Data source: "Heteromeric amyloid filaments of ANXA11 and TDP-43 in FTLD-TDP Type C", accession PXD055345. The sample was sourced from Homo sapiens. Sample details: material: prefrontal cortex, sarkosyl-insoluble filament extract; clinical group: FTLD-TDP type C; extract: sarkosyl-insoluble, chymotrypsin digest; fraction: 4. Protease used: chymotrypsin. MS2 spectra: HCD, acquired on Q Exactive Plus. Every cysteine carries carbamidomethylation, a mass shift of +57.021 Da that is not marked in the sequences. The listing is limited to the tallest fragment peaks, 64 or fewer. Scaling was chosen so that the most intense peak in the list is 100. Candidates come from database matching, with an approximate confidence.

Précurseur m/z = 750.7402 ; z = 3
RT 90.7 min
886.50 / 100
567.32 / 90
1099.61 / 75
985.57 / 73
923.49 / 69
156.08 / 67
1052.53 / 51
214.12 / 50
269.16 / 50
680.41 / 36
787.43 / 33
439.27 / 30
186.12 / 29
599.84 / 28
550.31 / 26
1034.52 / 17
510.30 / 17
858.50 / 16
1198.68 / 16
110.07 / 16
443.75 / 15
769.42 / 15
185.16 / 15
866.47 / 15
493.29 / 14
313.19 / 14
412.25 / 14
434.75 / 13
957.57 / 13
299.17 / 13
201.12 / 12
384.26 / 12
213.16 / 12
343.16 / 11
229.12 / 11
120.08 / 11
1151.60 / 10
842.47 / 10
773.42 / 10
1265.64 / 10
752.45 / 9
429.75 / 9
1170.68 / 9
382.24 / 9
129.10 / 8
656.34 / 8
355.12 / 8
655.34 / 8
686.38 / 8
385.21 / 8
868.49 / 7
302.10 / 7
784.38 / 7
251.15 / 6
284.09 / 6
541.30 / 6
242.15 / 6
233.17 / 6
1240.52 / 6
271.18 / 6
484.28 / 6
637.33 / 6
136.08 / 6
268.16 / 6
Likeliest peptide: IVDRTTTVVNVEGDALGAGILH [99%]
Chemical formula: C97H164N28O33 | Mass error: -1.2 ppm | Intensity explained: 90% | Bond coverage: 17 of 21 | Organism: Homo sapiens | Neutral mass: 2249.199 Da | Specificity: one end was not made by the enzyme
Peak identities: {"immonium H": 110.07, "y(1)": 156.08, "a(2)": 185.16, "int. VN-CO": 186.12, "int. TV": 201.12, "b(2)": 213.16, "int. VN": 214.12, "int. VE": 229.12, "int. ALG": 242.15, "y(2)-H2O": 251.15, "y(2)": 269.16, "int. EGD-H2O": 284.09, "int. LGAG": 299.17, "int. EGD": 302.10, "int. VVN": 313.19, "int. NVE": 343.16, "y(3)": 382.24, "b(7)-H2O++": 385.21, "int. VVNV": 412.25, "b(8)-H2O++": 434.75, "y(4)": 439.27, "b(8)++": 443.75, "b(4)": 484.28, "b(9)++": 493.29, "y(5)": 510.30, "b(10)-H2O++": 541.30, "b(10)++": 550.31, "y(6)": 567.32, "b(11)++": 599.84, "y(7)": 680.41, "b(6)": 686.38, "b(7)-H2O": 769.42, "b(7)": 787.43, "a(8)": 858.50, "y(9)": 866.47, "b(8)-H2O": 868.49, "b(8)": 886.50, "y(10)": 923.49, "a(9)": 957.57, "b(9)": 985.57, "y(11)-H2O": 1034.52, "y(11)": 1052.53, "b(10)": 1099.61, "y(12)": 1151.60, "a(11)": 1170.68, "b(11)": 1198.68, "y(13)": 1265.64}